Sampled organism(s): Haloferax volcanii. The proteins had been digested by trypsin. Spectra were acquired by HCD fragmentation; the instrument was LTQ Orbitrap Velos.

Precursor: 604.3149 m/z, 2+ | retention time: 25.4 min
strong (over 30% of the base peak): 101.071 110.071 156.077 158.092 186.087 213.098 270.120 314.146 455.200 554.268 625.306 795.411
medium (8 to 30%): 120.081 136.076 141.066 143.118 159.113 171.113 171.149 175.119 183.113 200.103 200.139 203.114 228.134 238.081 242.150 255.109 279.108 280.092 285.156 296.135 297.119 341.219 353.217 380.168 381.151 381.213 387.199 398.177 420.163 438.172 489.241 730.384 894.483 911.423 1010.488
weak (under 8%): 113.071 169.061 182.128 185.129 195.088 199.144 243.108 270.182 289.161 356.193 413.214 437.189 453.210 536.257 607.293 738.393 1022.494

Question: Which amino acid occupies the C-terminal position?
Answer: Histidine, symbol H.

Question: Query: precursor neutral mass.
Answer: That works out to 1206.615 Da: (m/z − 1.00728) × 2.

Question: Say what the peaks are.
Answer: 101.07 immonium Q, 110.07 immonium H, 143.12 int(GI-CO), 156.08 y1, 158.09 a2, 169.06 b2-NH3, 171.11 int(GI), 185.13 int(IA), 186.09 b2, 195.09 y2-H2O, 200.10 int(AQ), 200.14 int(QV-CO), 213.10 y2, 228.13 int(QV), 242.15 int(GIA), 243.11 int(GQG), 270.12 y3, 270.18 int(VGI), 285.16 int(QVG), 296.14 b3-H2O, 297.12 b3-NH3, 314.15 b3, 341.22 int(VGIA), 356.19 int(AQVG), 380.17 y4-H2O, 381.15 y4-NH3, 398.18 y4, 413.21 b4, 438.17 y5-NH3, 453.21 b5-NH3, 455.20 y5, 554.27 y6, 625.31 y7, 738.39 y8, 795.41 y9, 894.48 y10

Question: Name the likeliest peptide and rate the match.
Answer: NAQVGIAVGQGGH
P(correct): 99%
Alternative assignments: none close